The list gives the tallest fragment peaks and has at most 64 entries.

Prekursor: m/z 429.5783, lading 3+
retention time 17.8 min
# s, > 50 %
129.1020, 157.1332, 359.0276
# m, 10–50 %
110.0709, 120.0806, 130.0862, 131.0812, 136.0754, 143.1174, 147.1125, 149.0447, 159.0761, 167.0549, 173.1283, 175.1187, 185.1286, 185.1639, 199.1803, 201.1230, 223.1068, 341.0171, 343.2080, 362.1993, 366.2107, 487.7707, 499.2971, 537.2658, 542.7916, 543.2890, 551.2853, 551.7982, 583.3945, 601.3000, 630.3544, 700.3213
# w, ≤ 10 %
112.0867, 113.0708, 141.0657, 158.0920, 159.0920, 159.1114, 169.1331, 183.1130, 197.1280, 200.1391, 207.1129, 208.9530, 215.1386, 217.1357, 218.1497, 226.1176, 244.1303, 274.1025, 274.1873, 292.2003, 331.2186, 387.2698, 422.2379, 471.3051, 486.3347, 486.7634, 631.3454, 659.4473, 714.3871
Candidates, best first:
#1 AIQGSVLTGERR, fair, 80%
Precursor neutral mass: 1285.713 Da
Labelled peaks:
- a2, 157.1332
- y1, 175.1187
- y10²⁺, 551.7982
- y9²⁺, 487.7707
- y10-NH3²⁺, 543.2890
- b2, 185.1286
- y6²⁺, 366.2107
- y5-NH3, 601.3000
- y10-H2O²⁺, 542.7916
- internal-GSV-H2O, 226.1176
- y2, 331.2186
- y1-NH3, 158.0920
- immonium R-NH3, 112.0867
- y6-NH3, 714.3871
- internal-GSV, 244.1303

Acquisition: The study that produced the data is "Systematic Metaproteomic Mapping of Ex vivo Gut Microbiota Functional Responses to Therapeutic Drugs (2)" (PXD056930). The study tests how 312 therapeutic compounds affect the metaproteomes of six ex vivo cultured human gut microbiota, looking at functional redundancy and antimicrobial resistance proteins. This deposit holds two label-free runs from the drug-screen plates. Experimental condition: organism: human gut metagenome; material: feces (ex vivo cultured gut microbiota). Protein digestion was performed with trypsin. Fragment spectra were generated by HCD and measured on Orbitrap Exploris 480.